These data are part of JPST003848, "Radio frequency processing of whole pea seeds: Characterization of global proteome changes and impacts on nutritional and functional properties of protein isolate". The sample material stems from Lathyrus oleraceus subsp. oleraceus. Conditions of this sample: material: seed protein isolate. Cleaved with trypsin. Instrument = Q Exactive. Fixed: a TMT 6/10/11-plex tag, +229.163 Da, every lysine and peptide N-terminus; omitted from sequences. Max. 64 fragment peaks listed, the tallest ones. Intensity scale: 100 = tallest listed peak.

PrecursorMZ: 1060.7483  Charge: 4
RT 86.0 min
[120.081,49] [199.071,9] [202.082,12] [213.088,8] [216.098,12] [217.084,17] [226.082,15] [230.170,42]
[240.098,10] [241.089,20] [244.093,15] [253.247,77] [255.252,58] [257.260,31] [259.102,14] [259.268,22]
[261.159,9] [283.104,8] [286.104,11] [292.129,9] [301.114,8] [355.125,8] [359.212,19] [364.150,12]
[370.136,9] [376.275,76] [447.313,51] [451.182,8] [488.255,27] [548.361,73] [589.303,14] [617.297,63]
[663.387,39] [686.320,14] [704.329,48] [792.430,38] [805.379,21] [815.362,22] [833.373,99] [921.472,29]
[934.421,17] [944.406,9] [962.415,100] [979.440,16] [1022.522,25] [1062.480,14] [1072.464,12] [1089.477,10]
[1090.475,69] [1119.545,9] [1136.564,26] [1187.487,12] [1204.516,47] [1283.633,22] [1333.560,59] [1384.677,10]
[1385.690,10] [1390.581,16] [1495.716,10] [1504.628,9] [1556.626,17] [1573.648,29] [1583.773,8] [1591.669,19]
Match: QEESEEQNEGNSVLSGFSSEFLAQTFNTEEDTAK - 0.90
Mods: only the fixed ones; Molecular formula: C174[13C]8H277N43[15N]2O71; Share of listed intensity explained: 39%; Bond coverage: 11 of 33; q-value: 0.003; Organism: Pisum sativum; Order taken from the database: Q1-L22, A23-Q24
Peak assignments: 376.275 (y_1) | 548.361 (y_3) | 447.313 (y_2) | 120.081 (imm. F) | 230.170 (tag ion) | 663.387 (y_4) | 792.430 (y_5) | 921.472 (y_6) | 1573.648 (b_12-NH3) | 1136.564 (y_8) | 1022.522 (y_7) | 1283.633 (y_9) | 815.362 (b_5-NH3) | 686.320 (b_4-NH3) | 259.102 (internal GNS) | 1072.464 (b_7-NH3) | 364.150 (internal SEF) | 1495.716 (y_11-NH3) | 1385.690 (y_10 isotope) | 1384.677 (y_10) | 1119.545 (y_8-NH3) | 292.129 (internal SGF) | 944.406 (b_6-NH3) | 1583.773 (y_12) | 283.104 (internal NEG-H2O) | 451.182 (internal FSSE) | 301.114 (internal NEG)